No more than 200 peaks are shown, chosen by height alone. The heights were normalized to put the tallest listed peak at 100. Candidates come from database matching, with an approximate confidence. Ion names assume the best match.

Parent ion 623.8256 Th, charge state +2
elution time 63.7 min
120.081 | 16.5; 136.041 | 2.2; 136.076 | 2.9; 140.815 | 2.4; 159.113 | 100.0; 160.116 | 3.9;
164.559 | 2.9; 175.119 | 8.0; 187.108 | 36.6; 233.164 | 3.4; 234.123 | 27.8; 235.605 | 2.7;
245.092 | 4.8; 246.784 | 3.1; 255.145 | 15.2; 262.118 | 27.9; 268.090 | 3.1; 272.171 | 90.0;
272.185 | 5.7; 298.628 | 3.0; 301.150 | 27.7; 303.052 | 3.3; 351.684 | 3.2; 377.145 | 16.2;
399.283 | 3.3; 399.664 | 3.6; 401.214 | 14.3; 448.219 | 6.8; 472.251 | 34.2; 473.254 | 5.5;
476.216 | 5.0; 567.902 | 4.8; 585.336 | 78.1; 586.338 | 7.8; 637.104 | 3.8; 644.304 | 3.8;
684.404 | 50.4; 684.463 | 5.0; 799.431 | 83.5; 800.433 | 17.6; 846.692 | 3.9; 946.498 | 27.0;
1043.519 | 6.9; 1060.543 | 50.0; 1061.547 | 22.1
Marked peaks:
159.11 → a2
272.17 → y2
799.43 → y7
585.34 → y5
684.40 → y6
1060.54 → y9
187.11 → b2
472.25 → y4
262.12 → internal NF
234.12 → internal NF-CO
301.15 → b3
946.50 → y8
1061.55 → y9 13C
800.43 → y7 13C
120.08 → F immonium
377.15 → internal NFD
255.15 → y2-NH3
401.21 → y3
175.12 → y1
586.34 → y5 13C
1043.52 → y9-NH3
448.22 → b4
473.25 → y4 13C
476.22 → internal VNFD
160.12 → a2 13C
644.30 → b6-H2O
Rank 1: SVNFDVLAEPR
Certainty: firm, 99%
Elemental formula: C55H87N15O18
Calculated mass: 1245.6354 Da
Explained intensity: 92%
Bond coverage: 9 of 10
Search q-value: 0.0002
Source protein: Large ribosomal subunit protein bL25 (rplY, A0A2K8UFH1)
Protein's organism: Candidatus Thiodictyon
Order not fixed by the main ion series: S1-V2

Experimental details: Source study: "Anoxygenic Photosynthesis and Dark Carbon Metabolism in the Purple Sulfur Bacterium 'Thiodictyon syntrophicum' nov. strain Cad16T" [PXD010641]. Taxonomy: Candidatus Thiodictyon syntrophicum str. Cad16. Purple sulfur bacterium str. Cad16T cultures were incubated in dialysis bags in the Lake Cadagno chemocline for three months. Samples were taken during day (light) and night (dark) to compare the proteome by label-free quantitative proteomics. Sample details: strain: Cad16T; genome: GCA_002813775.1; material: cells from in situ dialysis bag culture; medium: autotrophic Pfennig's medium II; setting: Lake Cadagno chemocline, in situ. The protease used was trypsin. The instrument in this experiment was Q Exactive; ions were fragmented by HCD.